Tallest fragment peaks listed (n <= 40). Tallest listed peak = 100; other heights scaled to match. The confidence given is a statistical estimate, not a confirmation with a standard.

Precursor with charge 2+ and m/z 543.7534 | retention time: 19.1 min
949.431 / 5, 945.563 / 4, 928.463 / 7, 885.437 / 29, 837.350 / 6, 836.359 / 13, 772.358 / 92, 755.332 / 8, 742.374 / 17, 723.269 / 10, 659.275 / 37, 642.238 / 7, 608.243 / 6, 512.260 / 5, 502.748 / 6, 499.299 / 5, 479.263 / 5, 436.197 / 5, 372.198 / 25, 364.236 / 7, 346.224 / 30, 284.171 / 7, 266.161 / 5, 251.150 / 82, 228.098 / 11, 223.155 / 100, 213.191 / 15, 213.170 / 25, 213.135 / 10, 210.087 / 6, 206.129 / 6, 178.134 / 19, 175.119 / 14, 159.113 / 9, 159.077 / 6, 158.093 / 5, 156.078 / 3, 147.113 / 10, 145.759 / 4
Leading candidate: HLLN[Deamidated]GDNM[Oxidation]R (near certain, 99%)
Modifications: deamidation on N4 and oxidation on M8; Monoisotopic mass: 1085.4924 Da; Explained intensity: 70%; Bond coverage: 6 of 8; Protein match: Presequence protease, mitochondrial (PITRM1, Q5JRX3); Stretches of unproven order: G5-D6, N7-M8
Annotation: a2 223.16; y7-64 772.36; b2 251.15; y6-64 659.28; b3-18 346.22; y8-64 885.44; y3-64 372.20; y1 175.12; y7 836.36; y6 723.27; b3 364.24; y5 608.24; y8 949.43; y3 436.20; b4 479.26; y1-17 158.09

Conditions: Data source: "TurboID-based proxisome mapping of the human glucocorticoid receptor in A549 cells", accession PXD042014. Taxon: Homo sapiens. Recorded for this sample: strain: A549; material: cells; extract: streptavidin pull-down of biotinylated proteins. Proteins were proteolysed with trypsin. Note that the data were acquired on Q Exactive HF with HCD fragmentation.